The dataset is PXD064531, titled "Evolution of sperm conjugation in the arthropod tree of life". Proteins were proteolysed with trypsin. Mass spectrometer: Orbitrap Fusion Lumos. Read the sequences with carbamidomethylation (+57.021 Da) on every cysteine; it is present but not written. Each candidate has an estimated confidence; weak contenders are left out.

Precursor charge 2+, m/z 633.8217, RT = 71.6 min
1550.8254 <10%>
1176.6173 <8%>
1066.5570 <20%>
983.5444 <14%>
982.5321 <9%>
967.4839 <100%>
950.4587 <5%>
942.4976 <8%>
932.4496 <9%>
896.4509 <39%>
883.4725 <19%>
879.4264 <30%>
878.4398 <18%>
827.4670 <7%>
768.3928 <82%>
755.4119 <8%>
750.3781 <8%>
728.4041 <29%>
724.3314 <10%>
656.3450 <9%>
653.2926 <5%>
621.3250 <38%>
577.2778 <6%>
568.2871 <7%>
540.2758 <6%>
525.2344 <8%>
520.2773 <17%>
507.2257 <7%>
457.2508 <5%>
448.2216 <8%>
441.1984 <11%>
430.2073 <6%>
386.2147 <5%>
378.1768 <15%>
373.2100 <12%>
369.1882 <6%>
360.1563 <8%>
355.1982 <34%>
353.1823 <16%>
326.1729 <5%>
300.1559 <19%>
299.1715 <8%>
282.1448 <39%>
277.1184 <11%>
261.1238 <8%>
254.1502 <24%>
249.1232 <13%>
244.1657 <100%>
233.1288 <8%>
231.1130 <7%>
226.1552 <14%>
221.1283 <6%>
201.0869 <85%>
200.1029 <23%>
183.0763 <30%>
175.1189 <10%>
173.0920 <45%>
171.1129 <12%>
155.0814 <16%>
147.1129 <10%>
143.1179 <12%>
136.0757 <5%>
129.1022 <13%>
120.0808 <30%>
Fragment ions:
y1 147.1129
y2 244.1657
y3 373.2100
y4 520.2773
y5 621.3250
y6 768.3928
y7 896.4509
y8 967.4839
y9 1066.5570
b2 201.0869
b3 300.1559
y1-H2O 129.1022
y2-H2O 226.1552
y3-H2O 355.1982
y6-H2O 750.3781
y7-H2O 878.4398
y7-NH3 879.4264
y8-NH3 950.4587
b2-H2O 183.0763
b3-H2O 282.1448
b4-H2O 353.1823
a2 173.0920
int AV-CO 143.1179
int AV 171.1129
int AQ 200.1029
int FT-CO 221.1283
int FT-H2O 231.1130
int FT 249.1232
int FE 277.1184
int VAQ 299.1715
int AQFT 448.2216
int FTFE 525.2344
imm. F 120.0808
Candidate: EAVAQFTFEPK
Probability correct: 0.99
Modifications: none
Chemical formula: C59H87N13O18
Calculated mass: 1265.6292 Da
Further peaks fit a co-eluting peptide: DPLDVPITGANR, charge 2, m/z 634.34; its peaks: y1 175.1189, b3 326.1729, b4 441.1984, y7 728.4041, y9 942.4976